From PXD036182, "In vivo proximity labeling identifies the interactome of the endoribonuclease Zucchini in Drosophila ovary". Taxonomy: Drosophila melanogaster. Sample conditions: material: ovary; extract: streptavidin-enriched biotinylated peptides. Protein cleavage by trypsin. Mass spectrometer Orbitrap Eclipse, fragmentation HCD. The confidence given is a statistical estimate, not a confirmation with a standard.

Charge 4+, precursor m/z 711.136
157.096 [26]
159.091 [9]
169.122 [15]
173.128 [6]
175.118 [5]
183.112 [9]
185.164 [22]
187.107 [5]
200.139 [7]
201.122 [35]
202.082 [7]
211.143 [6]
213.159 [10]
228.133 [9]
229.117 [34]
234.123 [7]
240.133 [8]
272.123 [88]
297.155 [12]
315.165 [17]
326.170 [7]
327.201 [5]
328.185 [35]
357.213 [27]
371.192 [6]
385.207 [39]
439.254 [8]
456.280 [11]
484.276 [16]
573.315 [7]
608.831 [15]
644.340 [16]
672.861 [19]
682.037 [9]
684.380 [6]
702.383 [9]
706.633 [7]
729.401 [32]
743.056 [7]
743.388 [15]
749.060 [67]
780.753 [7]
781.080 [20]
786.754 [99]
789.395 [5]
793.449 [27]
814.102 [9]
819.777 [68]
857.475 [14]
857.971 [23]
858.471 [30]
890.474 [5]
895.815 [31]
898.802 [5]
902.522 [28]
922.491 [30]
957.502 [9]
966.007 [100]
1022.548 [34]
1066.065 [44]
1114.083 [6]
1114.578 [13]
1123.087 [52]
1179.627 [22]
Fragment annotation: 175.118: y1+ +R; 789.395: y7+; 573.315: y10++ +SIR; 608.831: y11++ +A; 672.861: y12++ +Q; 729.401: y13++ +L; 793.449: y14++ +K; 857.971: y15++ +E; 922.491: y16++ +E; 966.007: y17++ +S; 644.340: y17+++; 1022.548: y18++ +L; 682.037: y18+++; 1066.065: y19++ +S; 1123.087: y20++ +N; 749.060: y20+++; 1179.627: y21++ +L; 786.754: y21+++; 819.777: y22+++ +V; 857.475: y23+++ +L; 895.815: y24+++ +D; 157.096: b2+ +GV; 272.123: b3+ +D; 385.207: b4+ +L; 484.276: b5+ +V; 957.502: y17-NH3++; 1114.083: y20-H2O++; 1114.578: y20-NH3++; 357.213: a4+; 456.280: a5+; 706.633: parent-H2O++++; 173.128: int. SL-CO; 183.112: int. SL-H2O; 185.164: int. LV-CO; 200.139: int. LN-CO; 201.122: int. SL; 202.082: int. NS; 213.159: int. LV; 228.133: int. LN; 229.117: int. DL; 297.155: int. LNS-H2O; 315.165: int. LNS; 327.201: int. VLN; 328.185: int. VDL; 858.471: y15++ iso1
Assignment: GVDLVLNSLSEEKLQASIRC[Carbamidomethyl]LGLNGR
ID confidence: confident, 99%
Competing matches: none
Modifications: carbamidomethylation on C20
Chemical formula: C120H209N37O40S
Theoretical neutral mass: 2840.5178 Da
Explained intensity: 87%
Cleavages seen: 17 of 25
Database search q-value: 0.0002
Observed mass: 2840.515 Da
Stretches of unproven order: G1-V2, S17-R19, C20-G25